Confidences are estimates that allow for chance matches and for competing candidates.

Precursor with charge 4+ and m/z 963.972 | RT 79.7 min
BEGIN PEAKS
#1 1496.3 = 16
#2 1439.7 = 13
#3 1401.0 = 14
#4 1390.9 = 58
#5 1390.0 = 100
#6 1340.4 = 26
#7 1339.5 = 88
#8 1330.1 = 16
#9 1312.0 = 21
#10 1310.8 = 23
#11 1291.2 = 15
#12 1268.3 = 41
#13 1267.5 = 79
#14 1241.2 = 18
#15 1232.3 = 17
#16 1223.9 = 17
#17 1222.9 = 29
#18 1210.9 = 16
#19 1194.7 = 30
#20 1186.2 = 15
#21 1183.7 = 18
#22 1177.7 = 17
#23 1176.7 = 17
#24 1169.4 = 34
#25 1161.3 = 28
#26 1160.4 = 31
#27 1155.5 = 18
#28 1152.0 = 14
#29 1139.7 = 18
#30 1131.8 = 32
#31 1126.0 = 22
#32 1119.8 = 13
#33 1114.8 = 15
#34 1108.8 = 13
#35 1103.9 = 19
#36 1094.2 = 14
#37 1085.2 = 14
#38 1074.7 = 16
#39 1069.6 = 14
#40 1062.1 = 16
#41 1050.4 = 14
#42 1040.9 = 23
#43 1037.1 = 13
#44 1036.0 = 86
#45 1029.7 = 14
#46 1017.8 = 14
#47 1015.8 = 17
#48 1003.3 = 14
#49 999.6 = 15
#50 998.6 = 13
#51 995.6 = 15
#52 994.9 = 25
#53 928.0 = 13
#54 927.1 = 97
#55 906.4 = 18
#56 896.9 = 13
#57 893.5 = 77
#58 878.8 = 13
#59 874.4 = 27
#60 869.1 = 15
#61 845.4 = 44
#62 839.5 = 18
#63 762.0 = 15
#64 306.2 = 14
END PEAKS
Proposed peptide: N[Deamidated]ASTSTSVINVTGSPVTTFLAASTHDDKSLDEAIDMR
Posterior probability: 0.10
Close rivals: NASTSTSVINVTGSPVTTFLAASTHDDKSLDEAIDMR selected as M+1, 0.10; NASTSTSVINVTGSPVTTFLAASTHDDKSLDEAIDMR[Deamidated], 0.05
Peak annotations for the leading candidate:
y2 306.2
y18^2 994.9
y21^2 1169.4
y23^2 1267.5
y24^2 1310.8
y24^3 874.4
y25^2 1339.5
y25^3 893.5
y26^2 1390.0
y26^3 927.1
y27^2 1439.7
y28^2 1496.3
y29^3 1036.0
y33^3 1160.4
b12 1176.7
b24^2 1155.5
y23^3 or b9-NH3 845.4

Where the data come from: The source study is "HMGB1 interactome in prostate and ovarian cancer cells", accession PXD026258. The sample was obtained from Homo sapiens. Conditions of this sample: material: cancer cells. Protein cleavage by trypsin. Instrument: LTQ Orbitrap Velos; fragmentation: CID. The fragment scans are low resolution (about ±0.5 m/z).